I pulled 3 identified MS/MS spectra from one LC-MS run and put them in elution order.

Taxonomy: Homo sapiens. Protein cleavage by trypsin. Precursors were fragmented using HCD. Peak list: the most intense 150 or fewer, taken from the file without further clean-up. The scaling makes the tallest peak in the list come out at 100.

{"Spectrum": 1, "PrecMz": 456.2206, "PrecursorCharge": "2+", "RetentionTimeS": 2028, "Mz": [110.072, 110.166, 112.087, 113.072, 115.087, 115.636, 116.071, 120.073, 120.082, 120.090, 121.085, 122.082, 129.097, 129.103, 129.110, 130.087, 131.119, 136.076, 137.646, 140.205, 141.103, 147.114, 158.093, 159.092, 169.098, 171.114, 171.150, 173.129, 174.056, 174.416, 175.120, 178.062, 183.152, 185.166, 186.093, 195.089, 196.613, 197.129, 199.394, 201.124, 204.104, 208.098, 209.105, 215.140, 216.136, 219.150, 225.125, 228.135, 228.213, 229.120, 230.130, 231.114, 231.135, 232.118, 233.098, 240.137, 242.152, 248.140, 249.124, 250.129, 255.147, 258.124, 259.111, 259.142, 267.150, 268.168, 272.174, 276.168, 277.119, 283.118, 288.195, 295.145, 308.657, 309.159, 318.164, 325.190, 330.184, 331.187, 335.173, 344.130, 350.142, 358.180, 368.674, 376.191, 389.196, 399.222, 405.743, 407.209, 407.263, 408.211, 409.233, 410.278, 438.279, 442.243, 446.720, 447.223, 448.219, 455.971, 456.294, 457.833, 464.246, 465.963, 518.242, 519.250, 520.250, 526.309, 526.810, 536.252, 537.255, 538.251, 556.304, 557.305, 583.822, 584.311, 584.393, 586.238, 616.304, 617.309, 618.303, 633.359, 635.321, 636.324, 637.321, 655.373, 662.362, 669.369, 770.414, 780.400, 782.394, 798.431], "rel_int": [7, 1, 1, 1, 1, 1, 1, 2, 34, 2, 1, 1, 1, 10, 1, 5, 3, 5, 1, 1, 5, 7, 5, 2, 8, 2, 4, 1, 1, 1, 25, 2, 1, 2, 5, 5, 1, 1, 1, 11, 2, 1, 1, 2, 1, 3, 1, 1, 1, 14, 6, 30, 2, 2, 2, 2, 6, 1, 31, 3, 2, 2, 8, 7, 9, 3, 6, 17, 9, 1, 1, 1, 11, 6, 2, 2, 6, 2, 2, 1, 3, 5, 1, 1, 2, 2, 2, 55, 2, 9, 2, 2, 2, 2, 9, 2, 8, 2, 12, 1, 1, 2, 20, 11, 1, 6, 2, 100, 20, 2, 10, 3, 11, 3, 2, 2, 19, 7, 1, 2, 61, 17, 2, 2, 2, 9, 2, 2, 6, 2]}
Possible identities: {"Q[+0.9840]FVEMTR": "99%"}
Calculated monoisotopic mass: 910.4219 Da | Cleavages seen: 6 of 6
Fragment annotation: imm. R-NH3 = 112.09 | imm. F = 120.08 | imm. F isotope = 121.09 | y1-NH3 = 158.09 | y1 = 175.12 | int. VE-CO = 201.12 | int. VE = 229.12 | int. MT = 233.10 | a2 = 249.12 | a2 isotope = 250.13 | b2-H2O = 259.11 | y2-NH3 = 259.14 | y2 = 276.17 | b2 = 277.12 | y5++ = 318.16 | b3-H2O = 358.18 | b3 = 376.19 | y3-H2O = 389.20 | y3 = 407.21 | y3 isotope = 408.21 | y4-H2O = 518.24 | y4 = 536.25 | y4 isotope = 537.26 | y5 = 635.32 | y5 isotope = 636.32 | y6 = 782.39

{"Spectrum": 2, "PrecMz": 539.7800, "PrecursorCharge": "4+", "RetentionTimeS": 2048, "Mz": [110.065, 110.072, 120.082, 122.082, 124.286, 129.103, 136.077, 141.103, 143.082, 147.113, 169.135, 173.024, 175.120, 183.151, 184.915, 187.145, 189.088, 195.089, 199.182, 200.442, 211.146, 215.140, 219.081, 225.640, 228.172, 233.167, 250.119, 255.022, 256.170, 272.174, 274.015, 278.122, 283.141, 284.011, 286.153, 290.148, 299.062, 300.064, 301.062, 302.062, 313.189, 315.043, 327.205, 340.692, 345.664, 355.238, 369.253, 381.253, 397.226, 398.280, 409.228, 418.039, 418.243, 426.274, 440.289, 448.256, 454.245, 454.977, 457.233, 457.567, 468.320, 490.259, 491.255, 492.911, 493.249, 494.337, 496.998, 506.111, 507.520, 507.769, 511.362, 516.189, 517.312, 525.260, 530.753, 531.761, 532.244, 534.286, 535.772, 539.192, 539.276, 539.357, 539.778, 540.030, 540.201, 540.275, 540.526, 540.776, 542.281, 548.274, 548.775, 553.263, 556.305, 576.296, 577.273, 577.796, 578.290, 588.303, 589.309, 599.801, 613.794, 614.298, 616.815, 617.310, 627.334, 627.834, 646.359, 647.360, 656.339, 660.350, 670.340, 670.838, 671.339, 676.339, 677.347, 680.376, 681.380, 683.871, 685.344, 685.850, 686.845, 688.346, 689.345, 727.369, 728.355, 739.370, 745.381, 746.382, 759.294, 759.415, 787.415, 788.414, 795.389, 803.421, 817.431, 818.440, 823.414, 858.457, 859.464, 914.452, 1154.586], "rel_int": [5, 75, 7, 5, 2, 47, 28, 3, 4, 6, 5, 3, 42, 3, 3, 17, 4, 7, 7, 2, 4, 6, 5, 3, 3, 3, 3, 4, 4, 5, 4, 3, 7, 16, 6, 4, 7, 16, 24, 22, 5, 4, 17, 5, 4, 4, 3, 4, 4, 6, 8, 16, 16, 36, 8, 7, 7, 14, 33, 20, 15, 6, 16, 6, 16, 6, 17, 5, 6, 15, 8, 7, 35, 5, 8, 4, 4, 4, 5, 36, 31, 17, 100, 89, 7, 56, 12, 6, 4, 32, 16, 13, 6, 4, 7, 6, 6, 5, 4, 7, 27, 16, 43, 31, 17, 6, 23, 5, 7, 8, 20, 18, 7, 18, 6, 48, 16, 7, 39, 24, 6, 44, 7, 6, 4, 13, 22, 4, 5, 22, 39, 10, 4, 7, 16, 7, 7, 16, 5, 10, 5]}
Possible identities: {"ERPAYAVHGNMLHYVKDR": "99%"}
Calculated monoisotopic mass: 2155.0745 Da | Cleavages seen: 15 of 17
Fragment annotation: imm. H = 110.07 | imm. Y = 136.08 | y1 = 175.12 | int. HG = 195.09 | int. VK = 228.17 | b2 = 286.15 | y2 = 290.15 | y5++ = 340.69 | y6++ = 409.23 | y3 = 418.24 | b4 = 454.25 | y11+++ = 457.23 | y11+++ isotope = 457.57 | y12+++ = 490.26 | b9++ = 491.26 | b13+++ = 492.91 | y17++++ = 507.52 | y4 = 517.31 | precursor++++ = 539.78 | precursor++++ isotope = 540.03 | b10++ = 548.27 | b10++ isotope = 548.78 | y9++ = 588.30 | b11++ = 613.79 | b11++ isotope = 614.30 | y10++ = 616.82 | a6 = 660.35 | b12++ = 670.34 | b12++ isotope = 670.84 | b12++ 2nd isotope = 671.34 | y11-H2O++ = 676.34 | y5 = 680.38 | y5 isotope = 681.38 | y11++ = 685.34 | y11++ isotope = 685.85 | b6 = 688.35 | b6 isotope = 689.35 | a7 = 759.42 | b7 = 787.42 | b7 isotope = 788.41 | y6 = 817.43 | y6 isotope = 818.44

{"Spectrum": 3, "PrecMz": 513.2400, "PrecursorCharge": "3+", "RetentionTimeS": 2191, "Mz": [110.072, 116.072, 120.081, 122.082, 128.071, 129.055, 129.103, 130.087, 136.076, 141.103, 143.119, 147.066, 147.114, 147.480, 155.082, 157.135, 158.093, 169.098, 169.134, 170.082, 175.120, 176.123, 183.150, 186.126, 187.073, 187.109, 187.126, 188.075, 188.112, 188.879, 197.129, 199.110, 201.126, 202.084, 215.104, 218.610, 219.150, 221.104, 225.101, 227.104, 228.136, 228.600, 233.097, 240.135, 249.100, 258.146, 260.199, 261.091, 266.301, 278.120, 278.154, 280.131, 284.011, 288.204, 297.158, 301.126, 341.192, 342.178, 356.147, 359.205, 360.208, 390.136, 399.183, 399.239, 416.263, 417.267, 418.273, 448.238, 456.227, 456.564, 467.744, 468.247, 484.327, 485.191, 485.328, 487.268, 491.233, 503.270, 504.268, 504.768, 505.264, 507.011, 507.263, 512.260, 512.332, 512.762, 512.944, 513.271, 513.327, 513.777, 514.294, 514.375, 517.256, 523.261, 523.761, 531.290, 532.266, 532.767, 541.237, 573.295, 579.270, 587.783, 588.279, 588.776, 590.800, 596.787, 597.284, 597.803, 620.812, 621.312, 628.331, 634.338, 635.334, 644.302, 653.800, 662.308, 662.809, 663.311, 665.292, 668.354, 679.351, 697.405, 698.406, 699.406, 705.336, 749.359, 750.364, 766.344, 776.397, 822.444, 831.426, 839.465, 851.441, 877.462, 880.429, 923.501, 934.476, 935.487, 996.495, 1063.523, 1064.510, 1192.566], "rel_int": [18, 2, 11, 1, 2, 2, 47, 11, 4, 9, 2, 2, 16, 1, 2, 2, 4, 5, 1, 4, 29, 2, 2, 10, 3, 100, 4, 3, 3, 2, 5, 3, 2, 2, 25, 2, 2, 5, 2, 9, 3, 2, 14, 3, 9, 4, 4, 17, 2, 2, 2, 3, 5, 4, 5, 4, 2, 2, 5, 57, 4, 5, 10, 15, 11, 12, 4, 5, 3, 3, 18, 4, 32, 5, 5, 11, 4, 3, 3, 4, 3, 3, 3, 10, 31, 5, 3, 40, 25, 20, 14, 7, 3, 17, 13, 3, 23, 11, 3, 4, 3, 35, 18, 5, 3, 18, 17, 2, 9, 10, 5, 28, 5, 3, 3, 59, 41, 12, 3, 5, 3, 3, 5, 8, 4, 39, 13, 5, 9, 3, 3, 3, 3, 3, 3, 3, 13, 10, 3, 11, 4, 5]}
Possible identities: {"N[+0.9840]VMEEGKDFQPSR": "99%"}
Calculated monoisotopic mass: 1536.6879 Da | Cleavages seen: 10 of 12
Fragment annotation: imm. F = 120.08 | y1-NH3 = 158.09 | y1 = 175.12 | y1 isotope = 176.12 | int. GK = 186.13 | int. EG = 187.07 | a2 = 187.11 | a2 isotope = 188.11 | b2 = 215.10 | int. ME-CO = 233.10 | int. ME = 261.09 | y3-H2O = 341.19 | y3-NH3 = 342.18 | y3 = 359.21 | y3 isotope = 360.21 | int. MEE = 390.14 | y8++ = 467.74 | y8++ isotope = 468.25 | y4 = 487.27 | y9-H2O++ = 523.26 | y9-H2O++ isotope = 523.76 | y9++ = 532.27 | y9++ isotope = 532.77 | y10-H2O++ = 587.78 | y10-H2O++ isotope = 588.28 | y10-H2O++ 2nd isotope = 588.78 | y10++ = 596.79 | y10++ isotope = 597.28 | y5 = 634.34 | y11-NH3++ = 653.80 | y11++ = 662.31 | y11++ isotope = 662.81 | y11++ 2nd isotope = 663.31 | y6 = 749.36 | y6 isotope = 750.36 | y7 = 877.46 | y8 = 934.48 | y8 isotope = 935.49 | y9 = 1063.52 | y10 = 1192.57